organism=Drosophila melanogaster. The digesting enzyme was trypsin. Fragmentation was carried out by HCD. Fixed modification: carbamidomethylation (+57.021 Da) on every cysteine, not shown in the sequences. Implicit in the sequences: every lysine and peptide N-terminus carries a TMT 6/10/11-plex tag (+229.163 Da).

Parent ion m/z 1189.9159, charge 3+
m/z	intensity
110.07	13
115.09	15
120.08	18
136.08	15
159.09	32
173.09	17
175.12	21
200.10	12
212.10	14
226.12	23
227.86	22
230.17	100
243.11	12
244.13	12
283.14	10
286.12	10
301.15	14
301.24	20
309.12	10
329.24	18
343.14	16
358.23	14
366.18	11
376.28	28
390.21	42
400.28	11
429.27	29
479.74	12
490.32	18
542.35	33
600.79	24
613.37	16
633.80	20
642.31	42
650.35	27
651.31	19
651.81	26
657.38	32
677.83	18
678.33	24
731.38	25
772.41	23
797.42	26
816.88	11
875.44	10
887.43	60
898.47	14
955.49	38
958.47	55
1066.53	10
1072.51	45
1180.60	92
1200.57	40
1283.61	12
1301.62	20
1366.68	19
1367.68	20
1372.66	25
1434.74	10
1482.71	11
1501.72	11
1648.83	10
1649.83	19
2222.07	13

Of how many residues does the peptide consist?
28 amino acid residues.

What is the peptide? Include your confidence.
QAIDDDANQTAQMTAAVLDWPQGTFCNK (near certain, 99%)

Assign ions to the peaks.
y1 376.28; y2 490.32; y3 650.35; y4 797.42; y5 898.47; y6 955.49; y8 1180.60; y9 1366.68; b1 358.23; b2 429.27; b3 542.35; b4 657.38; b5 772.41; b6 887.43; b7 958.47; b8 1072.51; b9 1200.57; b10 1301.62; b11 1372.66; y7-NH3 1066.53; b10-H2O 1283.61; b12-H2O 1482.71; TA internal 173.09; AQ internal 200.10; PQ internal 226.12; NQ internal 243.11; TAA internal 244.13; PQG internal 283.14; QTA internal 301.15; F immonium 120.08; W immonium 159.09; whole tag 230.17; y9 iso1 1367.68

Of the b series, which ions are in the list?
b1, b2, b3, b4, b5, b6, b7, b8, b9, b10 and b11.

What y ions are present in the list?
y1, y2, y3, y4, y5, y6, y8 and y9.

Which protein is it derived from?
Electron transfer flavoprotein subunit beta (Etfb, Q8MR58), residues 124 to 151.

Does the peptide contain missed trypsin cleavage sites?
No, none.